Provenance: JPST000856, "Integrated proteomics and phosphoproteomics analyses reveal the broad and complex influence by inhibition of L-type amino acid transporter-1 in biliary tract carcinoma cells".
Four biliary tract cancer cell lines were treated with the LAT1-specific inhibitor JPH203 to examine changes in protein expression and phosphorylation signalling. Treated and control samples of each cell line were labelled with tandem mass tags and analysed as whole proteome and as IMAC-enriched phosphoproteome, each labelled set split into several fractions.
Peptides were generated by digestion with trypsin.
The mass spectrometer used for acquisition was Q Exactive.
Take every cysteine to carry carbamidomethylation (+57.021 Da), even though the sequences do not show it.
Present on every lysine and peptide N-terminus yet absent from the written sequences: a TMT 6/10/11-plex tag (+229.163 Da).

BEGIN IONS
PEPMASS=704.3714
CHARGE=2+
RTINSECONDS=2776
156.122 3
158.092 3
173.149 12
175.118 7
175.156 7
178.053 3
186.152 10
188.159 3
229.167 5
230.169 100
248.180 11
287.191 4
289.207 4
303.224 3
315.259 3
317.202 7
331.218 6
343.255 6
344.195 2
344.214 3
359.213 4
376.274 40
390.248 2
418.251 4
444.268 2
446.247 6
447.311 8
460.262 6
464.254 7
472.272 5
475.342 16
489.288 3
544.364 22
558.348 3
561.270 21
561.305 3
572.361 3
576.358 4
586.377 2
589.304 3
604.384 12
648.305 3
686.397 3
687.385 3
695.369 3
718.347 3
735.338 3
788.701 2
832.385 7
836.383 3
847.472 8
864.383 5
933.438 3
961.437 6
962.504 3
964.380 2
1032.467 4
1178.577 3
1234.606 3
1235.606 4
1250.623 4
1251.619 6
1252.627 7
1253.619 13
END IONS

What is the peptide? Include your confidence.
{"SEN[Deamidated]SSQ[Deamidated]PAK": "confident"}

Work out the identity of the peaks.
- intact tag, 230.169
- a1, 289.207
- b1, 317.202
- y1, 376.274
- a2, 418.251
- b2, 446.247
- y2, 447.311
- y3, 544.364
- b3, 561.270
- b4, 648.305
- prec-18^2, 695.369
- b5, 735.338
- a6, 836.383
- y6, 847.472
- b6, 864.383
- a7, 933.438
- b7, 961.437
- y7, 962.504
- b8, 1032.467

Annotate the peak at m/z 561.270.
m/z 561.270, ion b3, the first 3 residues (SEN), charge 1+.

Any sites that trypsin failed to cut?
Missed sites: 0.